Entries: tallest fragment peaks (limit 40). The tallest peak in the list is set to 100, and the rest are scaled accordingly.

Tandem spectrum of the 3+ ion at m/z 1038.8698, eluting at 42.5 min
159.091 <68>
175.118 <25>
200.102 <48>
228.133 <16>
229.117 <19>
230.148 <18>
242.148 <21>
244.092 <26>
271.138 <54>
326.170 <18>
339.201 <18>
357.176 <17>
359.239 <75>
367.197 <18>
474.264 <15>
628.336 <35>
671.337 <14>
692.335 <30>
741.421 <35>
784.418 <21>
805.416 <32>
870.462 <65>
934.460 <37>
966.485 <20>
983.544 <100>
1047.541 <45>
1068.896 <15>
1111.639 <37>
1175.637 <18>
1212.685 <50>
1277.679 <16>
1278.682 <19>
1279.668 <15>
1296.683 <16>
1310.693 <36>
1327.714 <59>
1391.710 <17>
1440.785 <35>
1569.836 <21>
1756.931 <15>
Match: QAALQDKIDALGAWEIDTKLEIAM[Oxidation]DALR
Match probability: 0.90
Error: -6.1 ppm
Bonds covered: 11 of 27
Matched peaks:
983.544  y9-64
359.239  y3
159.091  W immonium
870.462  y8-64
1327.714  y12-64
271.138  b3
1212.685  y11-64
200.102  b2
1047.541  y9
1111.639  y10-64
934.460  y8
628.336  y6-64
741.421  y7-64
805.416  y7
692.335  y6
244.092  internal QD
175.118  y1
242.148  internal LQ
1569.836  y14-64
966.485  b9-17
229.117  internal ID
1278.682  b13-18 isotope
230.148  internal TK
367.197  b4-17
1175.637  y10
1391.710  y12
357.176  internal LQD
1277.679  b13-18
474.264  y4

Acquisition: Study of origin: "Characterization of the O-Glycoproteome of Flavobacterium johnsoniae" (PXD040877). Organism: Flavobacterium johnsoniae UW101. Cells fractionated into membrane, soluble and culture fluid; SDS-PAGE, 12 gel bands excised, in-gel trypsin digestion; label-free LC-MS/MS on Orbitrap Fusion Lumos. Conditions of this sample: strain: UW101; material: soluble fraction; extract: SDS-PAGE gel bands, trypsin digest. The digestion used trypsin. Spectra from Orbitrap Fusion Lumos.